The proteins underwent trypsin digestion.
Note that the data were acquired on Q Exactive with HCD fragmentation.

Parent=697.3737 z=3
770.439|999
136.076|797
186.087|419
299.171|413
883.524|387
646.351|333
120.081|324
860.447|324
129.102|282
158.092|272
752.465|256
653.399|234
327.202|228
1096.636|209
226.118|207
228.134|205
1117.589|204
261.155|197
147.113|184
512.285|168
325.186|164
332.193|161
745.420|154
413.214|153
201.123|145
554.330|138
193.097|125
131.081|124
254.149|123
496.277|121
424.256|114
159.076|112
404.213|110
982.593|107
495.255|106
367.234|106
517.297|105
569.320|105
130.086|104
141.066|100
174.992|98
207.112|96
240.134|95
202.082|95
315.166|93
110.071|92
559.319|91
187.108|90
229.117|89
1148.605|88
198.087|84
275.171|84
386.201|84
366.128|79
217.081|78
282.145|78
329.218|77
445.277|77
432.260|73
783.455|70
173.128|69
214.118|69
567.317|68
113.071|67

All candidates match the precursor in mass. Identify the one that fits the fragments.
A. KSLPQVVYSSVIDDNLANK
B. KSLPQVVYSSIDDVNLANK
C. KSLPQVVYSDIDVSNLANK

Candidate C. Looking at matched b and y ions, we get 11 for A, 11 for B and 15 for C.

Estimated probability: 99%
What each peak is:
129.102  y_1-H2O
130.086  y_1-NH3
131.081  y_2++
136.076  imm Y
147.113  y_1
261.155  y_2
299.171  internal-NLA
315.166  y_3-NH3
325.186  internal-PQV
327.202  b_6++
329.218  b_3
332.193  y_3
366.128  internal-YSD
386.201  internal-SNLA
413.214  internal-NLAN
424.256  internal-PQVV
445.277  y_4
554.330  b_5
559.319  y_5
646.351  y_6
653.399  b_6
745.420  y_7
752.465  b_7
860.447  y_8
1117.589  b_10